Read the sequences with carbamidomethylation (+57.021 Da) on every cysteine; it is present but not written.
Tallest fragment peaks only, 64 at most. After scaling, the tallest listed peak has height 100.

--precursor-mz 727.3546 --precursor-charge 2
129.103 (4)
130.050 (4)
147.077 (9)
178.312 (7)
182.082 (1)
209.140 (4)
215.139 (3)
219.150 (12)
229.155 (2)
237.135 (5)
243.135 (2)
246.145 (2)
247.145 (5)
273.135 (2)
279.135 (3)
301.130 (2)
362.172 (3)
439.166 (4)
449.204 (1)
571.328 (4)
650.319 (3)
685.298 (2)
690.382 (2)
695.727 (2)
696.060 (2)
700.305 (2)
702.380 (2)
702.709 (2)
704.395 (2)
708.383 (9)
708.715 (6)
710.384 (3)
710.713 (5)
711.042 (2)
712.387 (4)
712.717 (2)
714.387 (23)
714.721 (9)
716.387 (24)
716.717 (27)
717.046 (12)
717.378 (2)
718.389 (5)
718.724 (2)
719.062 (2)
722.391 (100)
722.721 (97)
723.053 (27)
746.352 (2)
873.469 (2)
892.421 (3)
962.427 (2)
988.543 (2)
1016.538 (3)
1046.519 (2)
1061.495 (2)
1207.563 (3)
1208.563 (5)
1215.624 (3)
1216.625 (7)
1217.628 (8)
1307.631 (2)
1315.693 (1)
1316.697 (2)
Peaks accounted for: 147.077 y1 +Q | 246.145 y2 +V | 650.319 y5 +KM(+15.99)E | 892.421 y7 +NQ | 1207.563 y10 +DSL | 247.145 b2 +FV | 362.172 b3 +D | 449.204 b4 +S | 1208.563 b10 | 1307.631 b11 +V | 130.050 y1-NH3 | 219.150 a2
Potential peptides:
1. FVDSLNQKM(+15.99)EVQ	0.90
Elemental formula: C62H100N16O22S
Calculated mass: 1452.6919 Da
Error: +1.9 ppm
Explained intensity: 10%
Backbone bonds with an ion: 7 of 11
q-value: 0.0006
Protein: Lysosomal protective protein (CTSA, P10619)
Organism: Homo sapiens
Measured neutral mass: 1452.695 Da
Order taken from the database: F1-V2, N6-Q7, K8-E10

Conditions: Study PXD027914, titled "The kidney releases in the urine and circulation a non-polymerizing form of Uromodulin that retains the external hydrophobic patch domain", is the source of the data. The sample derives from Homo sapiens. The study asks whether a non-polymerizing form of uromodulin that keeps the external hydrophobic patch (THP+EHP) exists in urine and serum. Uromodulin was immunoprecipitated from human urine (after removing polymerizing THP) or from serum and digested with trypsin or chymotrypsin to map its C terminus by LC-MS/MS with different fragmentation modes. Recorded for this sample: method: Orbitrap Fusion Lumos, chymotrypsin digest, EThcD. Protein digestion was performed with chymotrypsin. Fragmentation mode: HCD.